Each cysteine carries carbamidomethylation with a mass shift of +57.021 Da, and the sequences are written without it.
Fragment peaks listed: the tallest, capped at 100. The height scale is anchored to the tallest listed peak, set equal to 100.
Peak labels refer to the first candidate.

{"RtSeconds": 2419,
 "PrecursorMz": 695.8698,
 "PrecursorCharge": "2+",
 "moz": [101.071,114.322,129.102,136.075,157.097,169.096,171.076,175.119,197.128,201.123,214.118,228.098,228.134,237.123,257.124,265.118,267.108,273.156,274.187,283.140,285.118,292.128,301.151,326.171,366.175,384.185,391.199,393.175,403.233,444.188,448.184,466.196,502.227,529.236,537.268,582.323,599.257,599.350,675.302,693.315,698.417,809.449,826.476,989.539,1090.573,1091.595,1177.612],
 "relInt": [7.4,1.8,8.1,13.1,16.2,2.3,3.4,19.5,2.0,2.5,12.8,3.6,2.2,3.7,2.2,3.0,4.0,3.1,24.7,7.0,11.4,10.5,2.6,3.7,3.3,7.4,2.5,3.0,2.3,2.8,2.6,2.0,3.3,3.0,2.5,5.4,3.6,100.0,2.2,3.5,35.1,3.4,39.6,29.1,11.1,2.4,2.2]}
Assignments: 599.350 = y5, 826.476 = y7, 698.417 = y6, 989.539 = y8, 274.187 = y2, 175.119 = y1, 157.097 = b2, 136.075 = Y immonium, 214.118 = b3, 292.128 = int. YQ, 129.102 = a2, 384.185 = b5-18, 101.071 = Q immonium, 283.140 = b4-18, 582.323 = y5-17, 237.123 = int. TY-28, 326.171 = int. PVE, 693.315 = b7, 809.449 = y7-17, 273.156 = a4, 265.118 = int. TY, 393.175 = int. TYQ, 301.151 = b4, 391.199 = int. YQV, 403.233 = y3, 1177.612 = y10, 675.302 = b7-18, 228.134 = int. QV, 197.128 = int. VP
Shortlist:
1. VGGSTYQVPVEVR, fairly high
Elemental formula: C61H99N17O20 | Theoretical neutral mass: 1389.7252 Da | Bonds covered: 10 of 12 | Measured neutral mass: 1389.725 Da

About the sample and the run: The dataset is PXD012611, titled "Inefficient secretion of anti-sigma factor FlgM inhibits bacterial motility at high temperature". Species sampled: Escherichia coli. Conditions of this sample: run type: fraction series; material: cells; pool: peptides of all growth temperatures (37°C and 42°C); extract: high pH reversed-phase peptide fraction. Proteolysis was carried out with trypsin. Instrument | Q Exactive.